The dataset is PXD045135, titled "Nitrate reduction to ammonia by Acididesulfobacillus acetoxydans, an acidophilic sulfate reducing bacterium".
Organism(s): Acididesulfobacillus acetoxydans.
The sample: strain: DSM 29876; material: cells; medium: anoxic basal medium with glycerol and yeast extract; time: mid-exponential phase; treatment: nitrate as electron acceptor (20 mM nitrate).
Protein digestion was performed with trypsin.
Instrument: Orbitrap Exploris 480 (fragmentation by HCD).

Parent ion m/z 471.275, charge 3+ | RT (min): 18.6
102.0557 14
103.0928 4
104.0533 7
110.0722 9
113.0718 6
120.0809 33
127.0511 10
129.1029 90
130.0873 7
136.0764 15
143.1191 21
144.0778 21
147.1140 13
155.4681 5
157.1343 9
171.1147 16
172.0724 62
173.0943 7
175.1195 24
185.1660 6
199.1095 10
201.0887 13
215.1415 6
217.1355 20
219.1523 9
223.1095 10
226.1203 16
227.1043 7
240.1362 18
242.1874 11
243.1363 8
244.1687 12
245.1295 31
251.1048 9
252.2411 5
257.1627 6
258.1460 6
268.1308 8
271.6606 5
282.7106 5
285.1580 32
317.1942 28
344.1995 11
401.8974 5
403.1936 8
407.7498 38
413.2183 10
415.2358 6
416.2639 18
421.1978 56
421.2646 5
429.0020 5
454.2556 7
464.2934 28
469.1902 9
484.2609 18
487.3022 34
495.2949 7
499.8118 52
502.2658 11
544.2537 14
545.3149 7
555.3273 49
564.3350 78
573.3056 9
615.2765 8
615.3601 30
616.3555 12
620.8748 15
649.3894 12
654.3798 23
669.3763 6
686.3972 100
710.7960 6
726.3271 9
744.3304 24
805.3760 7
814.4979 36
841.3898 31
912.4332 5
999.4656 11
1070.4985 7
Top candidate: NGLEALKAQAVAAR [0.99]
Modifications: none | Molecular formula: C60H106N20O19 | Theoretical neutral mass: 1410.7943 Da | Explained intensity: 53% | Cleavages seen: 12 of 13 | Protein's organism: Acididesulfobacillus acetoxydans | Precursor neutral mass: 1410.803 Da | Order not shown by the fragments: none
Identified fragments:
mz,ion
102.0557,imm E
143.1191,internal GL-CO
144.0778,a2
171.1147,internal GL
172.0724,b2
173.0943,internal EA-CO
175.1195,y1
201.0887,internal EA
215.1415,internal LE-CO
242.1874,internal LK
243.1363,internal LE
257.1627,a3
268.1308,b3-NH3
285.1580,b3
317.1942,y3
407.7498,y8++
416.2639,y4
454.2556,b9-H2O++
464.2934,y9++
487.3022,y5
499.8118,y10++
555.3273,y11-H2O++
564.3350,y11++
615.3601,y6
620.8748,y12++
649.3894,y13++
669.3763,y7-NH3
686.3972,y7
814.4979,y8